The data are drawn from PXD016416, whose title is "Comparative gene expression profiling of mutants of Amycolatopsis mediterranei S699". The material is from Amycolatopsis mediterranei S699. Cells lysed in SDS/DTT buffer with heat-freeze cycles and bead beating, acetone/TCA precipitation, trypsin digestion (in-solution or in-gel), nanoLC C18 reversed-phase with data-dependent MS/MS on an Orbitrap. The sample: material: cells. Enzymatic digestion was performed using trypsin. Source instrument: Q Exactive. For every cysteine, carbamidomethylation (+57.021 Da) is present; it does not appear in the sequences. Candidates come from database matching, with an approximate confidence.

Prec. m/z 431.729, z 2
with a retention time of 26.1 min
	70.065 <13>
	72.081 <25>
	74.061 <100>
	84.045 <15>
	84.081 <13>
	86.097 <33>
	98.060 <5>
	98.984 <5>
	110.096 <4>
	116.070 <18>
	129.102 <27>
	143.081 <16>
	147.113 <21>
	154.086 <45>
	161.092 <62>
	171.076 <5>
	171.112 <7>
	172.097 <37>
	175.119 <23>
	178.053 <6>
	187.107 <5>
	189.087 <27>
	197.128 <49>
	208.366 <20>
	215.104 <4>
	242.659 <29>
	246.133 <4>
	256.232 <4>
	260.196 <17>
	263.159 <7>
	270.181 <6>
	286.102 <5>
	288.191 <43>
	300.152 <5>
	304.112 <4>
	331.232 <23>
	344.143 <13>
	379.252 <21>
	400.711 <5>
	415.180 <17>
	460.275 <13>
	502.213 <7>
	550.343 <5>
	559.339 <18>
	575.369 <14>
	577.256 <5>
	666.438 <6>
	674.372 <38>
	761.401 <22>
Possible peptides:
1) TSDVEALK	confident, 99%
Formula: C36H63N9O15 | Explained intensity: 56% | Bonds covered: 7 of 7 | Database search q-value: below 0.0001 | Source protein: Elongation factor Ts (tsf, A0A9R0NTU0) | Protein positions: 101-108 | Organism: Amycolatopsis mediterranei | Neutral mass: 861.443 Da | Stretches of unproven order: none
Fragment assignments:
* 72.081 = immonium V
* 74.061 = a1
* 84.045 = immonium E-H2O
* 84.081 = immonium K-NH3
* 86.097 = immonium L/I
* 129.102 = y1-H2O
* 147.113 = y1
* 161.092 = a2
* 171.076 = b2-H2O
* 187.107 = internal DV-CO
* 189.087 = b2
* 215.104 = internal DV
* 260.196 = y2
* 286.102 = b3-H2O
* 300.152 = internal VEA
* 304.112 = b3
* 331.232 = y3
* 344.143 = internal DVE
* 415.180 = internal DVEA
* 460.275 = y4
* 559.339 = y5
* 674.372 = y6
* 761.401 = y7